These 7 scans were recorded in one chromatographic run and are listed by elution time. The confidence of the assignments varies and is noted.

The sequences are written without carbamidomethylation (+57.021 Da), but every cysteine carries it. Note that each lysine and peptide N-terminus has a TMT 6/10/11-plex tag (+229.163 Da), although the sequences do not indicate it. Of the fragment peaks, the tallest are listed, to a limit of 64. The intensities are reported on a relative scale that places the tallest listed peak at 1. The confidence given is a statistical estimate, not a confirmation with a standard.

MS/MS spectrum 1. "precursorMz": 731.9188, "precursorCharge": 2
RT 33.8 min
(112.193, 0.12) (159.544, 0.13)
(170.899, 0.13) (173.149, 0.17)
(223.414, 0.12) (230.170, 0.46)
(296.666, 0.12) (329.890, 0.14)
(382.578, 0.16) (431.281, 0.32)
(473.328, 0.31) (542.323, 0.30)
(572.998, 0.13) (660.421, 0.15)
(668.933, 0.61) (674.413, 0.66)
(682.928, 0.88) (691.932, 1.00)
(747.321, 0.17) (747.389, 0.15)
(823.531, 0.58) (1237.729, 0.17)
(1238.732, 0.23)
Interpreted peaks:
- 230.170: cleaved tag
- 473.328: y2
- 542.323: b3-H3PO4
- 682.928: precursor-H3PO4^2
- 823.531: y5
Interpretation: SRS[+79.9663]PPRPK (confidence 85%)
Mass error: +0.5 ppm
Protein: Splicing factor Cactin (CACTIN, Q8WUQ7)
Location: 71-78
Protein's organism: Homo sapiens
Order not fixed by the main ion series: S1-S3, P4-R6, P7-K8

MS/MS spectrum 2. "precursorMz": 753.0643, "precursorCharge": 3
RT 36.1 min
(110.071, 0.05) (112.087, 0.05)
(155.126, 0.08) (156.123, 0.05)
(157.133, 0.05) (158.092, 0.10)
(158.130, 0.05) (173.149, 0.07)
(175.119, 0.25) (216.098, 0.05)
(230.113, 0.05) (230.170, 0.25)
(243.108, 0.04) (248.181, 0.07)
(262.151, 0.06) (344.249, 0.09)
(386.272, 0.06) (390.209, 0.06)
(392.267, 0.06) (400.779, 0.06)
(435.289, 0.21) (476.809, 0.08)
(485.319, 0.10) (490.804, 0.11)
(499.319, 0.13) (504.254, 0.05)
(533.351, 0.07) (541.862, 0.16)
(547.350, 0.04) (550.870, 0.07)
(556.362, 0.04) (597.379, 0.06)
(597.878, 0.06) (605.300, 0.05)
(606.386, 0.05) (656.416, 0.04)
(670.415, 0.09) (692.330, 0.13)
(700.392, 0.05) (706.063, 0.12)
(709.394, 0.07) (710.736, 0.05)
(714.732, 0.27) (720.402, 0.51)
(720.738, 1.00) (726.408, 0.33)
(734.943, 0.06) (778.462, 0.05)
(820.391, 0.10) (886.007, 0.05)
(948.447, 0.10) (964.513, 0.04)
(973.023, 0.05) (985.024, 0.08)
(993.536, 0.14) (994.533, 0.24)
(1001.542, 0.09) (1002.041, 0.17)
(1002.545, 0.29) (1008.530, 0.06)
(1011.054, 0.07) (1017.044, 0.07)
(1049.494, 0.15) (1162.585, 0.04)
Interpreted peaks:
- 112.087: imm(R-NH3)
- 158.092: y1-NH3
- 175.119: y1
- 230.170: cleaved tag
- 262.151: y2
- 386.272: b1
- 390.209: y3
- 392.267: b3-NH3^2
- 400.779: b3^2
- 435.289: b4-H3PO4^2
- 499.319: b5-H3PO4^2
- 504.254: y4
- 605.300: y5
- 606.386: b7-H3PO4^2
- 670.415: b8-H3PO4^2
- 692.330: y6
- 720.402: precursor-H3PO4^3
- 720.738: precursor-H3PO4^3 M+1
- 820.391: y7
- 948.447: y8
- 1049.494: y9
- 1162.585: y10
Interpretation: RKGS[+79.9663]QITQQSTNQSR (confidence 99%)
Mass error: -1.4 ppm
Protein: Cyclin-dependent kinase 9 (CDK9, P50750)
Location: 344-358
Protein's organism: Homo sapiens
Order not fixed by the main ion series: K2-G3, S4-Q5

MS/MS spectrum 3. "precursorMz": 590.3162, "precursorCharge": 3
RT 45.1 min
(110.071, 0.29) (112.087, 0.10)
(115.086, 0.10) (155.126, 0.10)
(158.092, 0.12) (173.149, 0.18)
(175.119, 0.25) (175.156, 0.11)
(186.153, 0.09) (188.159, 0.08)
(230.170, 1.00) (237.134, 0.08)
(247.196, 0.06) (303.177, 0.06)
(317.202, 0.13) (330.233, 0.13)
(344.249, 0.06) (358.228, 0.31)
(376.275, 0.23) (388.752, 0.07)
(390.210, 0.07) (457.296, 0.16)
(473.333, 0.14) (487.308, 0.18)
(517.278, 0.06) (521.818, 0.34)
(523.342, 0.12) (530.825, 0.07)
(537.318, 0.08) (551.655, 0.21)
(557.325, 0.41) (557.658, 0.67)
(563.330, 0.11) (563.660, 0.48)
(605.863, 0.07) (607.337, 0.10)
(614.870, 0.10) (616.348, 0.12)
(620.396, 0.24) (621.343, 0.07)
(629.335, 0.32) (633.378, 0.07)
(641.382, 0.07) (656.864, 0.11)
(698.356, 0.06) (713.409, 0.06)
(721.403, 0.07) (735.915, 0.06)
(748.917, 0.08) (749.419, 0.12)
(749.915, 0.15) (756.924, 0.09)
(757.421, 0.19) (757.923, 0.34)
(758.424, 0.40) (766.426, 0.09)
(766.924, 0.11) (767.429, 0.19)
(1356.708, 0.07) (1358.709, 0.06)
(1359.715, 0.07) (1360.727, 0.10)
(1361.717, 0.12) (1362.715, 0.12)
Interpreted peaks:
- 112.087: imm(R-NH3)
- 158.092: y1-NH3
- 175.119: y1
- 230.170: cleaved tag
- 303.177: y3
- 317.202: b1
- 390.210: y4
- 487.308: b3
- 521.818: b6-H3PO4^2
- 557.658: precursor-H3PO4^3
- 605.863: b8-H3PO4^2
- 616.348: b4
- 621.343: y11-H3PO4^2
- 629.335: y7
- 641.382: b9-H3PO4^2
- 698.356: y8-H3PO4
- 713.409: b11-H3PO4^2
- 1361.717: b9-H2O
- 1362.715: b9-NH3
Interpretation: SLGEKS[+79.9663]PAASGAR (confidence 99%)
Mass error: -1.0 ppm
Protein: Surfeit locus protein 6 (SURF6, O75683)
Location: 69-81
Protein's organism: Homo sapiens
Order not fixed by the main ion series: L2-G3, K5-S6, P7-A9, G11-A12

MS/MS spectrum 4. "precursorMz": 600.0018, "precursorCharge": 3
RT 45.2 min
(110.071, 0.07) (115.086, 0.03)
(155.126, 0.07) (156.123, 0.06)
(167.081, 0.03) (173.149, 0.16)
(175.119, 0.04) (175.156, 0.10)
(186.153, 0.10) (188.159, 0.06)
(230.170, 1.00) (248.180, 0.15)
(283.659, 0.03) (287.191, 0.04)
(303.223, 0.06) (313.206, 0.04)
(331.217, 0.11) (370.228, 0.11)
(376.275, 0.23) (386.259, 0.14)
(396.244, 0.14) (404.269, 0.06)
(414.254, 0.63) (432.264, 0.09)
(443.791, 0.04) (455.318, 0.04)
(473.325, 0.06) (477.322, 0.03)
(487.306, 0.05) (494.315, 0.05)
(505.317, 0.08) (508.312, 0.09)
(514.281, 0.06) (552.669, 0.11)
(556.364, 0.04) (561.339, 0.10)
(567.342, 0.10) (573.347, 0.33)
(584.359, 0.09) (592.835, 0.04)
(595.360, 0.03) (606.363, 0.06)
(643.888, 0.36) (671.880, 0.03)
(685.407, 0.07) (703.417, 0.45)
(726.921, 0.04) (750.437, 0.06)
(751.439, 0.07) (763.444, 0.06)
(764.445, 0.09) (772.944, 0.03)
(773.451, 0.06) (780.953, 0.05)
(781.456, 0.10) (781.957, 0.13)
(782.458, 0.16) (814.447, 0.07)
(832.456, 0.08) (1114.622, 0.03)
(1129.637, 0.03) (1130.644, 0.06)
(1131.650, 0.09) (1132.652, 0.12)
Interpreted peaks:
- 230.170: cleaved tag
- 303.223: a1
- 331.217: b1
- 376.275: y1
- 414.254: b2-H3PO4
- 487.306: y2-H2O
- 505.317: y2
- 567.342: precursor-H3PO4^3
- 584.359: int(PKE)
- 595.360: y6^2
- 606.363: y3
- 643.888: y7^2
- 685.407: y4-H2O
- 703.417: y4
- 782.458: int(PKEPT)
- 814.447: y5-H2O
- 832.456: y5
Interpretation: TT[+79.9663]PKEPTEK (confidence 95%)
Mass error: -3.2 ppm
Protein: DNA (cytosine-5)-methyltransferase 1 (DNMT1, P26358)
Location: 327-335
Protein's organism: Homo sapiens
Order not fixed by the main ion series: none

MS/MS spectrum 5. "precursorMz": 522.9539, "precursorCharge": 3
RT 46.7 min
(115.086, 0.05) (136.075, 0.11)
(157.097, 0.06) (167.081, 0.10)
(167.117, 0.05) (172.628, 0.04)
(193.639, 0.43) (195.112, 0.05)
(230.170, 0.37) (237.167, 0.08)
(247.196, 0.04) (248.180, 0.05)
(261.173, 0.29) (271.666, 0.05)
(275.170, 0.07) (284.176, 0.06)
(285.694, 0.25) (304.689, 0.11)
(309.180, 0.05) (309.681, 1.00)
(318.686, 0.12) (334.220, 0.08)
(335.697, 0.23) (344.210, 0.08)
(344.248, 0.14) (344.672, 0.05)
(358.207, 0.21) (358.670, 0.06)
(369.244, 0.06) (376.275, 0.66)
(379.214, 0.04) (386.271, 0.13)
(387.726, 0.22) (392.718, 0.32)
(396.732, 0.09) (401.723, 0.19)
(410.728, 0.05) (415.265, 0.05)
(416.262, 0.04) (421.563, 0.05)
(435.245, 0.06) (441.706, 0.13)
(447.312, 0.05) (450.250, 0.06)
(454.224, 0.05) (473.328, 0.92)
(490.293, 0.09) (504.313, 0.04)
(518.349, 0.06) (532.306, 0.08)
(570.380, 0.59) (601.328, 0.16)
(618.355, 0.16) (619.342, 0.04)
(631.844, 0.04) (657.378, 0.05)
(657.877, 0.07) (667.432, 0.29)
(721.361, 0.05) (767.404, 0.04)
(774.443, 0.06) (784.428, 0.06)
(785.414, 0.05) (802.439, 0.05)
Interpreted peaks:
- 136.075: imm(Y)
- 167.117: int(PP-CO)
- 193.639: b1^2
- 195.112: int(PP)
- 230.170: cleaved tag
- 237.167: y2^2
- 275.170: b2^2
- 285.694: y3^2
- 309.681: b3-H3PO4^2
- 334.220: y4^2
- 358.207: b4-H3PO4^2
- 358.670: b3^2
- 376.275: y1
- 386.271: b1
- 401.723: b5-H3PO4^2
- 441.706: b5-H2O^2
- 450.250: b6-H3PO4^2
- 473.328: y2
- 490.293: precursor-H3PO4^3
- 532.306: b2-NH3
- 570.380: y3
- 618.355: b3-H3PO4
- 667.432: y4
- 802.439: b5-H3PO4
Interpretation: RYS[+79.9663]PSPPPK (confidence 98%)
Mass error: +1.7 ppm
Protein: Serine/arginine repetitive matrix protein 1 (SRRM1, Q8IYB3)
Location: 603-611
Protein's organism: Homo sapiens
Order not fixed by the main ion series: P4-S5

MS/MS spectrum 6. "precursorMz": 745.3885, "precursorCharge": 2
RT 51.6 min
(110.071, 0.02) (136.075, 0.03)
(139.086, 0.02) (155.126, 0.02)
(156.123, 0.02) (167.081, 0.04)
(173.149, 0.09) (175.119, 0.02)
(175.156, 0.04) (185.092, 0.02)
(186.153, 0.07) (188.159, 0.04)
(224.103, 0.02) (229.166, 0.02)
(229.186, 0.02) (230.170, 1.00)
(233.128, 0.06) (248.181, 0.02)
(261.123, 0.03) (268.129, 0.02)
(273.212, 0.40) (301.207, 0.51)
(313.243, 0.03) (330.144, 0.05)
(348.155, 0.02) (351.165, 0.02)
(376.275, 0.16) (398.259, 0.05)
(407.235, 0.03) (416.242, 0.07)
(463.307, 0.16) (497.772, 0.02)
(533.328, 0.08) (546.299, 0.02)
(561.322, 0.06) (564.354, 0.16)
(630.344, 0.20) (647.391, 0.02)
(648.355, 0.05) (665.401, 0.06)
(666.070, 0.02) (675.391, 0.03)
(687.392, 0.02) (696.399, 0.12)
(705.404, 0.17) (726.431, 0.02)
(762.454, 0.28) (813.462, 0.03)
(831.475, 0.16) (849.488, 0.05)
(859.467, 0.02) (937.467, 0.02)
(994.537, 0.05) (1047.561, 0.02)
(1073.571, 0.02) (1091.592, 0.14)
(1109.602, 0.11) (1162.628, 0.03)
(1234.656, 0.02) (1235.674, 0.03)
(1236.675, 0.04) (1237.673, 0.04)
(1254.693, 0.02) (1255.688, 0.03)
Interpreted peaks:
- 136.075: imm(Y)
- 230.170: cleaved tag
- 233.128: int(PY-CO)
- 261.123: int(PY)
- 273.212: a1
- 301.207: b1
- 376.275: y1
- 398.259: b2
- 416.242: y6-H3PO4^2
- 463.307: y2
- 497.772: y7-H3PO4^2
- 533.328: a3
- 546.299: y8-H3PO4^2
- 561.322: b3
- 564.354: y3
- 630.344: b4-H3PO4
- 647.391: y4-H2O
- 665.401: y4
- 696.399: precursor-H3PO4^2
- 762.454: y5
- 831.475: y6-H3PO4
- 994.537: y7-H3PO4
- 1091.592: y8-H3PO4
Interpretation: APYS[+79.9663]PTTSK (confidence 99%)
Mass error: -0.4 ppm
Protein: Deubiquitinating protein VCPIP1 (VCPIP1, Q96JH7)
Location: 765-773
Protein's organism: Homo sapiens
Order not fixed by the main ion series: none

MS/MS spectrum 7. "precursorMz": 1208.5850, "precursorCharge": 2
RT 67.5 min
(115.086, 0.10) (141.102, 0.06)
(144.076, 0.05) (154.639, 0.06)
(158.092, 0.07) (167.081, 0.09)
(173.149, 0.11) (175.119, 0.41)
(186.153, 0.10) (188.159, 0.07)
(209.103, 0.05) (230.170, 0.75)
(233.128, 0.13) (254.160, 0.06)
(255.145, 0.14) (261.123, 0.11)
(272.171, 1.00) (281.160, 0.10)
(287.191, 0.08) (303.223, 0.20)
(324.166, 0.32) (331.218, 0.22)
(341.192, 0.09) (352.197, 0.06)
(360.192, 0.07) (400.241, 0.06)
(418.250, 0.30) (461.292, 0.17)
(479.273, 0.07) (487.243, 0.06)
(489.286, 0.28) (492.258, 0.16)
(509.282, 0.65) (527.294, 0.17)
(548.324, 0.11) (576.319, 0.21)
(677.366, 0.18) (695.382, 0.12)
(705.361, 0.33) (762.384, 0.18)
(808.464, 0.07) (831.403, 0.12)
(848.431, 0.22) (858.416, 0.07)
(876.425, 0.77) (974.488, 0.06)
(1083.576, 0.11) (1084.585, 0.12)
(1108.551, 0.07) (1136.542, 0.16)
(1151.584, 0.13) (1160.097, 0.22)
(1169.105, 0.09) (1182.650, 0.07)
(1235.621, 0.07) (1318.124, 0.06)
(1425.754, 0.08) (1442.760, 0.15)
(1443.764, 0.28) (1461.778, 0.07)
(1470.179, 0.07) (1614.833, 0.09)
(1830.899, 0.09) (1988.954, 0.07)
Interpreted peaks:
- 158.092: y1-NH3
- 175.119: y1
- 230.170: cleaved tag
- 233.128: int(PY-CO)
- 254.160: y2-H2O
- 255.145: y2-NH3
- 261.123: int(PY)
- 272.171: y2
- 303.223: a1
- 331.218: b1
- 341.192: y3-H3PO4
- 360.192: int(PYV)
- 400.241: b2-H2O
- 418.250: b2
- 461.292: a3
- 489.286: b3
- 509.282: y5-H3PO4
- 548.324: a4
- 576.319: b4
- 677.366: a5
- 695.382: y7-H3PO4
- 705.361: b5
- 762.384: b6
- 808.464: y8-H3PO4
- 848.431: a7
- 858.416: b7-H2O
- 876.425: b7
- 1083.576: y11-H3PO4
- 1084.585: y11-H3PO4 M+1
- 1108.551: a9
- 1136.542: b9
- 1182.650: y12-H3PO4
- 1235.621: b10
- 1442.760: y14-H3PO4
Interpretation: TSASEGNPYVSSTLSVPAS[+79.9663]PR (confidence 75%); else TSASEGNPYVSSTLS[+79.9663]VPASPR (confidence 25%)
Protein: Pleckstrin homology-like domain family B member 2 (PHLDB2, Q86SQ0)
Location: 316-336
Protein's organism: Homo sapiens

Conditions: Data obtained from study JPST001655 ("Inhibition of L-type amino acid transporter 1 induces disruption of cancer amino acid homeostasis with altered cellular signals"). Derived from Homo sapiens. Experimental condition: material: biliary tract cancer cells; strain: KKU-100; time: 15 min; extract: Fe(III)-IMAC phosphopeptide enrichment. The digesting enzyme was trypsin. MS used: Q Exactive.